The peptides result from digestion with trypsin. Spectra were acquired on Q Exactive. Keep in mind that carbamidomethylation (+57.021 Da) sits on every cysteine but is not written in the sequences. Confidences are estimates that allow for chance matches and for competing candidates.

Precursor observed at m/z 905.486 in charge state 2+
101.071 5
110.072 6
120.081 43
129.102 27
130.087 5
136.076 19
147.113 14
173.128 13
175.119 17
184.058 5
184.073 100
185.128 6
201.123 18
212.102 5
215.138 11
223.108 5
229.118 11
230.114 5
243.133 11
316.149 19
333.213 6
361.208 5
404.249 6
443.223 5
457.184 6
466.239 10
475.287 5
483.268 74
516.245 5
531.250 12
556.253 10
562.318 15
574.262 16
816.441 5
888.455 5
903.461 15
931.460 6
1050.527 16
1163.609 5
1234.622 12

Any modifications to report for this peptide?
Negative.

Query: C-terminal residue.
R = arginine.

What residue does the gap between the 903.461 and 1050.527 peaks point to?
The gap comes to 147.066. The residue that fits is phenylalanine (F), residue mass 147.068.

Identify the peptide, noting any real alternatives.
{"SIDLFALFSSFVPPGGR": "near certain, 99%"}

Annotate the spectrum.
175.119 y1
483.268 y5
816.441 y8
903.461 y9
1050.527 y10
1163.609 y11
201.123 b2
316.149 b3
466.239 y5-NH3
173.128 a2
185.128 AL internal
212.102 PGG internal
229.118 ID internal
120.081 F immonium

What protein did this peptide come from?
Pre-rRNA processing protein Esf1 (NCU04485, Q7RYC2), residues 200 to 216.

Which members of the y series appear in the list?
y1, y5, y8, y9, y10 and y11.

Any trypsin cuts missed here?
Count: 0.

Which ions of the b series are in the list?
b2 and b3.